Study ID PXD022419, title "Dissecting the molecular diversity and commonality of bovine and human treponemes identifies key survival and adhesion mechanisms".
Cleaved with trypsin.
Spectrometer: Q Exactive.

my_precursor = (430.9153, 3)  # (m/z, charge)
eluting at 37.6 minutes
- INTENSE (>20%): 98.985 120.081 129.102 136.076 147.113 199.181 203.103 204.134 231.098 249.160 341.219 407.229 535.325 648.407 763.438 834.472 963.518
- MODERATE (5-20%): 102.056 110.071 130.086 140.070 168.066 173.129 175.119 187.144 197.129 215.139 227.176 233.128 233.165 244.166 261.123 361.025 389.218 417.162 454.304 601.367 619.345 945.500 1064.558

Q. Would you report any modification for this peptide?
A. Negative.

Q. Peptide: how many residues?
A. Its length is 11 residues.

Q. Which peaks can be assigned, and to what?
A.
mz,ion
129.10,y1-18
407.23,y3
136.08,immonium Y
834.47,y7
199.18,a2
203.10,int. TE-28
231.10,int. TE
147.11,y1
648.41,y5
535.33,y4
763.44,y6
963.52,y8
1064.56,y9
130.09,y1-17
187.14,int. LT-28
102.06,immonium E
261.12,int. PY
227.18,b2
215.14,int. LT
233.13,int. PY-28
197.13,int. LT-18
389.22,y3-18
945.50,y8-18
417.16,int. TEAD

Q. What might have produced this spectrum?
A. {"ILTEADIKPYK": 0.99}

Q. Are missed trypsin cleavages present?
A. Missed cleavages: none.

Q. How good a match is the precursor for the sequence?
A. Calc. m/z 430.9150, error +0.7 ppm.

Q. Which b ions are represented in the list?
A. b2.